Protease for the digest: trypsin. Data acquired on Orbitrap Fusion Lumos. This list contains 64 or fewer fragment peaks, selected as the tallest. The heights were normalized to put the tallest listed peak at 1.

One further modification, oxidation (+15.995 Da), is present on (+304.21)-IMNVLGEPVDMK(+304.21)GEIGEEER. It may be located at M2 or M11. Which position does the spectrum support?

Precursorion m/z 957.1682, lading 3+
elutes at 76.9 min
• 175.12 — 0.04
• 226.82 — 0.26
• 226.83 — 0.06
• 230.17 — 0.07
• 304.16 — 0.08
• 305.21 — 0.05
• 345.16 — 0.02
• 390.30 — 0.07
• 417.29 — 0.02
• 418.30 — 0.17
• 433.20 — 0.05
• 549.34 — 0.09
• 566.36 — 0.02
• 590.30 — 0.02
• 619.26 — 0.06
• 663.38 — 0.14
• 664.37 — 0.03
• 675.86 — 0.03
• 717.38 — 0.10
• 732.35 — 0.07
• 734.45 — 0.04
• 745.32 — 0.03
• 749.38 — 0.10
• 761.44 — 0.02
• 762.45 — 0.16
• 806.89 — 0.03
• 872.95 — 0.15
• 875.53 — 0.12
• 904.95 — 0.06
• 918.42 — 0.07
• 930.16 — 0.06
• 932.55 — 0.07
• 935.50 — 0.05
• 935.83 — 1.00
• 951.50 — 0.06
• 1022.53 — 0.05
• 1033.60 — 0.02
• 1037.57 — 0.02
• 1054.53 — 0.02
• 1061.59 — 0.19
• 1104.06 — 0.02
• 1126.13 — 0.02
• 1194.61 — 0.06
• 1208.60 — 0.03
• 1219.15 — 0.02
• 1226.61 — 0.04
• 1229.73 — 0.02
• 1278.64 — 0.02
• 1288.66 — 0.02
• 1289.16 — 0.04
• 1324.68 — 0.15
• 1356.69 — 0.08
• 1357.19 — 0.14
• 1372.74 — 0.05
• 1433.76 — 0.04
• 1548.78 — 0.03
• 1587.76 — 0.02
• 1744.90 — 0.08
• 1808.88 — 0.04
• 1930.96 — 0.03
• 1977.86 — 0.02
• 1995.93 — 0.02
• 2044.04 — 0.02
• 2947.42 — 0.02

Answer: M11 ((+304.21)-IMNVLGEPVDM(+15.99)K(+304.21)GEIGEEER). A modification at M11 accounts for b_3 at 663.38, b_4 at 762.45 and b_7 at 1061.59, whereas one at M2 does not.

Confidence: secure
Peak annotations:
175.12 → y_1
304.16 → y_2
305.21 → intact tag
345.16 → internal-MNV
390.30 → a_1
418.30 → b_1
433.20 → y_3
549.34 → b_2
619.26 → y_5
663.38 → b_3
675.86 → y_9 2+
717.38 → y_10-CH4SO 2+
732.35 → y_6
734.45 → a_4
749.38 → y_10 2+
762.45 → b_4
806.89 → y_11 2+
872.95 → y_13-CH4SO 2+
875.53 → b_5
904.95 → y_13 2+
918.42 → y_8
932.55 → b_6
935.83 → precursor-CH4SO 3+
951.50 → precursor-NH3 3+
1022.53 → y_16-CH4SO 2+
1033.60 → a_7
1054.53 → y_16 2+
1061.59 → b_7
1104.06 → y_17 2+
1194.61 → y_19-CH4SO 2+
1219.15 → b_17 2+
1226.61 → y_19 2+
1372.74 → b_10
1433.76 → y_10-CH4SO
1548.78 → y_11-CH4SO
1744.90 → y_13-CH4SO
1808.88 → y_13
1930.96 → y_15-CH4SO
2044.04 → y_16-CH4SO